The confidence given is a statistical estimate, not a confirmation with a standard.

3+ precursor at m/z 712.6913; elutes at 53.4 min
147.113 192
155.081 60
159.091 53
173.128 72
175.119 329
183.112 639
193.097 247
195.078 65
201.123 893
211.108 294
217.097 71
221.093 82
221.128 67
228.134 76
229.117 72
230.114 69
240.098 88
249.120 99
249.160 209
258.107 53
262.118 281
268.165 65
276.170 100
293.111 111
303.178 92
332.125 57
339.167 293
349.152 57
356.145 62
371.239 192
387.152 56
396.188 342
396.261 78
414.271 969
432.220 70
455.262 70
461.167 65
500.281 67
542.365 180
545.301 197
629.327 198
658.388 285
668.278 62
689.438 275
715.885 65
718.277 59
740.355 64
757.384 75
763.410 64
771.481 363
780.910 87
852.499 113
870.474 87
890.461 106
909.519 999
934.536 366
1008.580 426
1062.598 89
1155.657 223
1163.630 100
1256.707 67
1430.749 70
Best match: EVQGYESSTFVGYFKPGIK
Conf.: 0.99
Also possible: none
Modified residues: none
Chemical formula: C100H146N22O30
Calculated mass: 2135.0575 Da
Error: -2.5 ppm
Cleavages seen: 12 of 18
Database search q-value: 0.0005
Species: Xenopus laevis
Matched peaks: 147.113 y_1+; 414.271 y_4+; 542.365 y_5+; 689.438 y_6+; 852.499 y_7+; 909.519 y_8+; 455.262 y_8++; 1008.580 y_9+; 1155.657 y_10+; 1256.707 y_11+; 1430.749 y_13+; 715.885 y_13++; 890.461 y_16++; 229.117 b_2+; 396.261 y_4-H2O+; 211.108 b_2-H2O+; 339.167 b_3-H2O+; 396.188 b_4-H2O+; 201.123 a_2+; 155.081 int PG; 193.097 int GY-CO; 221.093 int GY; 228.134 int VQ; 268.165 int PGI; 276.170 int FK; 293.111 int YE; 349.152 int QGY

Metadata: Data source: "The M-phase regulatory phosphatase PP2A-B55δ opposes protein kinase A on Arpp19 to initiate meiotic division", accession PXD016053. Sample source (organism): Xenopus laevis. Proteolytic enzyme: trypsin. Mass spectrometer used: Q Exactive Plus.